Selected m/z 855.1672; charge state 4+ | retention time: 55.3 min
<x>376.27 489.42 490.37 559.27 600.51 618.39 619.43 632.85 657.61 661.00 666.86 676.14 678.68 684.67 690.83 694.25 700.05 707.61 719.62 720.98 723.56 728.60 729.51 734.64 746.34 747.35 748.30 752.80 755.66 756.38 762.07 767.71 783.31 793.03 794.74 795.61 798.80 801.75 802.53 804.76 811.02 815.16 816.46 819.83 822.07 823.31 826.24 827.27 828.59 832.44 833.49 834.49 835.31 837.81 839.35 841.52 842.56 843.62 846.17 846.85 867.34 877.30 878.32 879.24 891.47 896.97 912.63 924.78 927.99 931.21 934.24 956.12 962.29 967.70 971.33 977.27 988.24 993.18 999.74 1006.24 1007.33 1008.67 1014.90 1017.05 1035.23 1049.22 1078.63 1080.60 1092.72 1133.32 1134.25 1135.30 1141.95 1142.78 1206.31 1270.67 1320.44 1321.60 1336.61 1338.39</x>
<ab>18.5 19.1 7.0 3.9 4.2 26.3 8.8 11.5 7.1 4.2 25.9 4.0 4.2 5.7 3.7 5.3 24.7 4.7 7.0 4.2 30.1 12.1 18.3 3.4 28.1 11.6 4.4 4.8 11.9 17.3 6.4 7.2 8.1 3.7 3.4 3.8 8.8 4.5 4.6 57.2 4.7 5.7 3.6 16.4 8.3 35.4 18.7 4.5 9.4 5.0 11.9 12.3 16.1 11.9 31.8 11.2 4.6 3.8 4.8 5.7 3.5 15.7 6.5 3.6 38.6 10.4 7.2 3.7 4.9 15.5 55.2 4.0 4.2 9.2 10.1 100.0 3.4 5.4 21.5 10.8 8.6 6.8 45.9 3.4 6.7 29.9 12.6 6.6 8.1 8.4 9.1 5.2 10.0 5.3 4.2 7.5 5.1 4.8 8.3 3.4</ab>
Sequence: [+229.1629]-VM[+15.9949]ETSAQSSGDHQEQHVSVQEMQELK[+229.1629] via the M+1 peak
Confidence: likely, 80%
Other possibilities: [+229.1629]-VM[+15.9949]ETSAQ[+0.9840]SSGDHQEQHVSVQEMQELK[+229.1629] (long shot, 5%)
The 1 Da shift has two readings: isotope or deamidation.
Protein's organism: Homo sapiens
Interpreted peaks for the first candidate:
ion	m/z
y1	376.27
y2	489.42
y3	618.39
y4	746.34
y5	877.30
b13²⁺	802.53
b15²⁺	931.21
b16²⁺	999.74
b16³⁺	666.86
b17²⁺	1049.22
b18²⁺	1092.72
b19²⁺	1141.95
b20³⁺	804.76
b21²⁺	1270.67
b22³⁺	891.47
b23³⁺	934.24
b24³⁺	977.27
b25³⁺	1014.90
y4-NH3 or b12-H2O²⁺	729.51
y2 isotope	490.37
y3 isotope	619.43
y4 isotope	747.35
y5 isotope	878.32

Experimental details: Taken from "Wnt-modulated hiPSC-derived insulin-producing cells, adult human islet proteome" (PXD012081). Source species: Homo sapiens. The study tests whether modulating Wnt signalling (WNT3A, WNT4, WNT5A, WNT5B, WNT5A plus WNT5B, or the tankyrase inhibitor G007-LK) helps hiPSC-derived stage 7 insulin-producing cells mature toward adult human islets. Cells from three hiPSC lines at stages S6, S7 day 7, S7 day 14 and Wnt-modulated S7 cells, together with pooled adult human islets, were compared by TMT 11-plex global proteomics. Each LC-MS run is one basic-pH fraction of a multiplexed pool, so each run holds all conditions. Sample details: run type: fraction series; material: hiPSC-derived pancreatic endocrine cells and adult pancreatic islets (mixed in TMT pool); extract: basic pH reversed-phase peptide fraction. Peptides were generated by digestion with trypsin. Spectra from Orbitrap Fusion, fragmentation method CID. Expect fragment mass errors of up to 0.5 m/z.